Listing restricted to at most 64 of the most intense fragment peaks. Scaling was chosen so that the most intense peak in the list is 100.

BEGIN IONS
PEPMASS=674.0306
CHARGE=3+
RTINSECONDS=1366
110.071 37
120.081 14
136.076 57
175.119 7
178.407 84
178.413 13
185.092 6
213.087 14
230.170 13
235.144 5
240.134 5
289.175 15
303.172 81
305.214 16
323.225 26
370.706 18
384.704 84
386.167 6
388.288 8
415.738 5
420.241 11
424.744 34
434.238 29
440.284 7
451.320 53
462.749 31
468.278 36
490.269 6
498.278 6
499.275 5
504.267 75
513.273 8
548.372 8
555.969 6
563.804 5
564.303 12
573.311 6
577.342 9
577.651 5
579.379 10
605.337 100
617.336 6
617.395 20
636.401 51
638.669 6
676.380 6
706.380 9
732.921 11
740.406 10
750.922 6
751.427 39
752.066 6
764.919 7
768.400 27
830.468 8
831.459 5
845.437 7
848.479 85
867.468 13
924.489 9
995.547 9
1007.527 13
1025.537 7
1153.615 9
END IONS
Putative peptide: (+304.21)-YHYVGTFPDGQK(+304.21) - 0.99
Mods: a TMTpro tag on the N-terminus and a TMTpro tag on K12
Formula: C82[13C]14H140N18[15N]4O25
Monoisotopic mass: 2019.0711 Da
Intensity explained: 74%
Cleavages seen: 11 of 11
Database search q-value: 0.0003
Protein: Peptidyl-prolyl cis-trans isomerase FKBP9 (FKBP9, O95302)
Species: Homo sapiens
Observed mass: 2019.070 Da
Residues the ladder does not order: none
Marked peaks: H immonium = 110.07 | F immonium = 120.08 | Y immonium = 136.08 | PD-CO internal = 185.09 | PD internal = 213.09 | b2++ = 303.17 | tag ion = 305.21 | b3++ = 384.70 | y5-H2O++ = 415.74 | y5++ = 424.74 | b4++ = 434.24 | a1 = 440.28 | y1 = 451.32 | b5++ = 462.75 | b1 = 468.28 | y6++ = 498.28 | b6-H2O++ = 504.27 | b6++ = 513.27 | a2 = 577.34 | y2 = 579.38 | b2 = 605.34 | y3 = 636.40 | a3 = 740.41 | y4 = 751.43 | b3 = 768.40 | y5-H2O = 830.47 | y5-NH3 = 831.46 | y5 = 848.48 | b4 = 867.47 | b5 = 924.49 | y6 = 995.55 | b6-H2O = 1007.53 | b6 = 1025.54 | y8 = 1153.62

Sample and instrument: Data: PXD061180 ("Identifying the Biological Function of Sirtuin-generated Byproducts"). The sample was prepared from Homo sapiens. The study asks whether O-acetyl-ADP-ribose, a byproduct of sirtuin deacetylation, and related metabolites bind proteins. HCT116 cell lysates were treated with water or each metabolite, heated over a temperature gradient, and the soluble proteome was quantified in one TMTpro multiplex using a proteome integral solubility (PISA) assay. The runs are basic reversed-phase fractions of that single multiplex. Experimental condition: strain: HCT116; material: cell lysate; extract: soluble fraction after 48-58 °C heat gradient; multiplexed treatments: water control, O-acetyl-ADP-ribose, ADP-ribose, nicotinamide, NAD, AMP (1 mM each). For digestion, trypsin was used. The instrument was Orbitrap Fusion Lumos, and the fragmentation method was HCD.